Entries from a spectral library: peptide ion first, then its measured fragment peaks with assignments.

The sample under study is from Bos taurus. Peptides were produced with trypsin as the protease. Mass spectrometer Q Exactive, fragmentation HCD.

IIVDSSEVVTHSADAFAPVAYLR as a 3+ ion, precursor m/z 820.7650
147.113	80	?
159.092	91	?
173.128	87	int. VT-28
175.119	140	y1
197.129	60	int. PV
199.181	999	a2
199.202	65	?
201.123	104	int. VT
215.798	416	?
227.176	618	b2
242.150	66	?
244.166	63	?
288.202	144	y2
298.141	211	int. SEV-18
303.986	127	?
316.151	169	int. SEV
359.715	117	y6(2+)
361.187	88	?
429.238	67	int. EVVT
444.221	68	?
518.208	62	?
522.203	65	?
522.303	72	y4
617.281	80	?
657.311	70	?
704.308	165	?
709.347	63	?
709.863	76	?
718.426	661	y6
722.329	74	?
727.361	72	b14(2+)
776.361	59	?
782.505	170	?
789.463	244	y7
803.382	90	?
811.398	59	?
859.455	63	?
936.537	174	y8
966.995	86	y18(2+)
968.456	101	?
987.994	63	?
996.470	88	?
1007.574	159	y9
1010.505	135	y19(2+)
1068.026	292	y20(2+)
1083.466	172	?
1084.488	114	?
1108.546	125	y21-18(2+)
1109.064	75	?
1117.561	741	y21(2+)
1119.036	143	?
1122.595	100	y10
1123.590	101	y10 iso1
1174.596	90	?
1186.544	59	?
1193.630	77	y11
1194.614	86	?
1199.542	71	?
1211.527	188	?
1227.556	114	?
1280.668	176	y12
1417.700	94	?
1518.751	98	?
1519.772	99	?
Confidence in the match: almost certain

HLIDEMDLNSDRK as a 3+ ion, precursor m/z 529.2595
147.113	52	y1
175.119	178	?
185.092	60	?
199.180	63	?
201.123	89	int. ID-28
203.103	126	?
210.983	69	?
213.087	152	?
216.097	151	?
223.155	271	a2
229.119	59	int. ID
231.098	174	?
238.979	68	?
245.076	61	int. DE
247.074	61	int. MD
251.150	385	b2
272.134	73	int. DR
289.162	314	?
303.214	190	y2
310.160	88	y5(2+)
322.014	89	?
338.029	45	?
340.027	92	?
343.160	49	int. DLN
346.224	87	b3-18
364.234	113	b3
366.704	209	y6(2+)
370.189	51	?
388.230	570	?
400.717	334	?
418.244	67	y3
424.217	47	y7(2+)
451.059	138	?
479.266	165	b4
491.221	101	?
501.315	319	?
505.273	354	y4
510.699	62	?
519.706	57	?
523.254	48	parent-18(3+)
571.328	47	?
588.346	999	?
602.290	238	y5-17
608.303	593	b5
611.771	54	y10(2+)
616.375	67	?
619.315	721	y5
630.286	51	?
668.317	134	y11(2+)
699.372	50	?
715.374	49	y6-17
717.392	248	?
724.854	72	y12(2+)
732.399	244	y6
733.390	92	?
739.343	135	b6
818.441	79	?
830.399	95	y7-17
836.363	53	b7-18
847.426	245	y7
854.371	672	b7
967.452	52	b8
978.468	56	y8
1222.548	76	?
Confidence in the match: almost certain